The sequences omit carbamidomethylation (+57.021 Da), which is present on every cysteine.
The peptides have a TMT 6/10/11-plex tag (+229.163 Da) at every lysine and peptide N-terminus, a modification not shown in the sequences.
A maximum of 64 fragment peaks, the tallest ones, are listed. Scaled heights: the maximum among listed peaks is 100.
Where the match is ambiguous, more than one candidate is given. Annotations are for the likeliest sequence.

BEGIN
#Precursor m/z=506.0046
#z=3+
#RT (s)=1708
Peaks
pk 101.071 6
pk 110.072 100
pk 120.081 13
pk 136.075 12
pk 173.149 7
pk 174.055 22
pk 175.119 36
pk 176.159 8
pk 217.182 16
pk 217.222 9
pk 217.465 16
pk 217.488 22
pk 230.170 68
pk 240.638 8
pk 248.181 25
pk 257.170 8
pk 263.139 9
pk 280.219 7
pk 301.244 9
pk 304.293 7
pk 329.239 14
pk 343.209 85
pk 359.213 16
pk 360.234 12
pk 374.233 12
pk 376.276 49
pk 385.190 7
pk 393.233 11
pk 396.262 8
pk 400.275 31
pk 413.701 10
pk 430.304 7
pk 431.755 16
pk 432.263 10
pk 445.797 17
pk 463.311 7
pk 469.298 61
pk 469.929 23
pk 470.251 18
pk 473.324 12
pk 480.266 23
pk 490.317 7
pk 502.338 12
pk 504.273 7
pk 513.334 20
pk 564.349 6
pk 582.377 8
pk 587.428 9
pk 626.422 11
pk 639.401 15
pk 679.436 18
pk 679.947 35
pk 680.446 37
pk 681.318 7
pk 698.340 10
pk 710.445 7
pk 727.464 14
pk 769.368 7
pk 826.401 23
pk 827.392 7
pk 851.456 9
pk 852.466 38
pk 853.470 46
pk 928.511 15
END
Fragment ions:
y1 +K	376.276
y2 +H	513.334
y2^2	257.170
y3 +L	626.422
b1 +K	587.428
b3^2 +GF	396.262
b4^2 +V	445.797
b5^2 +L	502.338
imm. H	110.072
imm. F	120.081
cleaved tag	230.170
Suggested sequence: KGFVLHK
Match probability: 0.99
Mods: only the fixed ones | Chemical formula: C64[13C]12H125N14[15N]3O14 | Mass error: +0.9 ppm | Explained intensity: 26% | Cleavages seen: 5 of 6 | Organism: Rattus norvegicus | Observed mass: 1514.992 Da

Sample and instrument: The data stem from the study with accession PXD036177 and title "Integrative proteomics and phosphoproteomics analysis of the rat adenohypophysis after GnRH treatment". The sample analysed here came from Rattus norvegicus. Experimental condition: material: adenohypophysis; multiplexed conditions: negative control and GnRH (gonadorelin) treated. Protein cleavage by trypsin. These are HCD spectra acquired on Q Exactive HF.